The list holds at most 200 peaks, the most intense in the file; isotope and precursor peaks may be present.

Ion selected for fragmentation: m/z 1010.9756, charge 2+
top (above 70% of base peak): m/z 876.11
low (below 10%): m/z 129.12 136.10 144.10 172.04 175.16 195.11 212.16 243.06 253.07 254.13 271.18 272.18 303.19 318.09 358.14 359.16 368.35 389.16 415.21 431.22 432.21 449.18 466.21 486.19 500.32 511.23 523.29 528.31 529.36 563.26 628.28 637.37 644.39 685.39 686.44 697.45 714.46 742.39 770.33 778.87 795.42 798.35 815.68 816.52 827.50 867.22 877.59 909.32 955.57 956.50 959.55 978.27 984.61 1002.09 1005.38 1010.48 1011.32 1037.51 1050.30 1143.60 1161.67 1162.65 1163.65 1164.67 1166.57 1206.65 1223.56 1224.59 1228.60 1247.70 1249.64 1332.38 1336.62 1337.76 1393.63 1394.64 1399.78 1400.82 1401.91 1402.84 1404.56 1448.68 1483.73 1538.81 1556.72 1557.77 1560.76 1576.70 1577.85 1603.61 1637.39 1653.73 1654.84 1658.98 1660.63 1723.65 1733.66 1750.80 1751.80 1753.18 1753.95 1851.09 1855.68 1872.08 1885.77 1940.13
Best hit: NGVPPYGLGEQNGTNGYQR
Match probability: 0.99
PTMs: none
Formula: C86H129N27O30
Precursor error: -1.6 ppm
Matched intensity: 59%
Bonds covered: 4 of 18
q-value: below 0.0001
Protein match: Pleckstrin homology domain-containing family A member 7 (Plekha7, Q3UIL6)
Position in protein: 393-411
Observed mass: 2019.937 Da
Stretches of unproven order: N1-G2, P4-Y6, G7-L8, G9-R19
Peak assignments:
| m/z | ion |
|---|---|
| 876.11 | y16 2+ |
| 271.18 | b3 |
| 867.22 | y16-H2O 2+ |
| 172.04 | b2 |
| 1223.56 | y11 |
| 1393.63 | y13 |
| 1224.59 | y11 iso1 |
| 1394.64 | y13 iso1 |

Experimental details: Species of origin: Mus musculus. The proteins had been digested by trypsin. The fragmentation method was HCD, and the measurements were made on Orbitrap Fusion. MS2 resolution: low (0.5 m/z tolerance).